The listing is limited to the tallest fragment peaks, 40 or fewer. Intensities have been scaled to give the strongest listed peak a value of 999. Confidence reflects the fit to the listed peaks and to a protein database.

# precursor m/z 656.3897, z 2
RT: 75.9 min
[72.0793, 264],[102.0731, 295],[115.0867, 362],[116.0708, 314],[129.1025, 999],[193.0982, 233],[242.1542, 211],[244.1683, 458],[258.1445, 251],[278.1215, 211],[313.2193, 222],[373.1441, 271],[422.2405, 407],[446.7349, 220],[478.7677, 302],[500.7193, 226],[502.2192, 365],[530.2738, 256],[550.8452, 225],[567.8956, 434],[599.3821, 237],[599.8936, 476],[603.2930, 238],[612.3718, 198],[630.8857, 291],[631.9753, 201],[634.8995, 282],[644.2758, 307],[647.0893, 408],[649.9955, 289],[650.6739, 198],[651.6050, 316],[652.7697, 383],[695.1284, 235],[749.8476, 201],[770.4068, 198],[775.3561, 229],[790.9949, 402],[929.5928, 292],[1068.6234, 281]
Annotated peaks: y1 = 116.0708 | y2 = 244.1683 | y9 = 929.5928 | y10^2 = 550.8452 | y11^2 = 599.3821 | b4 = 530.2738 | b10 = 1068.6234
Peptide: NPK[Carbamyl]FGLAIALKP
Confidence: moderate
Lower-ranked matches: [Carbamyl]-NPKFGLAIALKP [very low]

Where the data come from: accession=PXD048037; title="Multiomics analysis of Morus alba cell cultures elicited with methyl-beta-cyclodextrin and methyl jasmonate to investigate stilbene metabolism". Sample source (organism): Morus alba. Proteins were subjected to digestion with trypsin. MS/MS on 6550 iFunnel Q-TOF LC/MS, fragmentation by CID.